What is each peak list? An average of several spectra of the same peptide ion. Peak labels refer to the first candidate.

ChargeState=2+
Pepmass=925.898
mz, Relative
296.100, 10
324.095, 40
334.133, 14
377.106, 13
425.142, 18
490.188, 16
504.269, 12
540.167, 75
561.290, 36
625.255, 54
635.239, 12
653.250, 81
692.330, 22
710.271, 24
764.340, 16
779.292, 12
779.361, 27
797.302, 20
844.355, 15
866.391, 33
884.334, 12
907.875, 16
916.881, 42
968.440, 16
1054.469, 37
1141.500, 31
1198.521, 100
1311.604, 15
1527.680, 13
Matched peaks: 1198.521: y12, 653.250: b5, 540.167: b4, 625.255: a5, 916.881: prec-H2O 2+, 324.095: b2, 1054.469: y10, 561.290: y5, 866.391: y8, 1141.500: y11, 779.361: y7, 710.271: b6, 692.330: y6, 797.302: b7, 425.142: b3, 490.188: C(cam)TDI internal, 764.340: y15 2+, 844.355: y16 2+, 1311.604: y13, 1527.680: y15, 377.106: C(cam)TD internal, 635.239: b5-H2O, 779.292: b7-H2O, 884.334: b8, 504.269: y4, 296.100: a2
Match: YC(cam)TDIGSSTSSMGSLER - near certain, 99%
Modified residues: carbamidomethylation on C2
Formula: C73H119N21O31S2
Backbone bonds with an ion: 13 of 16
Residues the ladder does not order: S14-R17

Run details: Origin (species): Zea mays. Frag. method: CID.